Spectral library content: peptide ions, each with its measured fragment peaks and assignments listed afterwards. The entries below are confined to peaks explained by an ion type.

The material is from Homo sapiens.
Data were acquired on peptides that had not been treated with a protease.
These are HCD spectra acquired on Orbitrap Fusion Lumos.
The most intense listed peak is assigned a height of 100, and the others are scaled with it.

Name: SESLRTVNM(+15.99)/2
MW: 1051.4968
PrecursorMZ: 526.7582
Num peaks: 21
166.053 28 y1
189.087 65 a2
199.072 6 b2-H2O
217.082 42 b2
263.070 16 y2-NH3
280.096 30 y2
286.104 7 b3-H2O
304.114 7 b3
573.300 8 b5
636.314 17 y5
674.348 11 b6
745.421 22 a7
749.398 15 y6
755.408 14 b7-H2O
772.432 37 y7-CH4SO
773.419 40 b7
818.422 7 y7-H2O
819.405 25 y7-NH3
836.430 100 y7
870.436 5 b8-NH3
887.459 39 b8
Estimated confidence: 0.99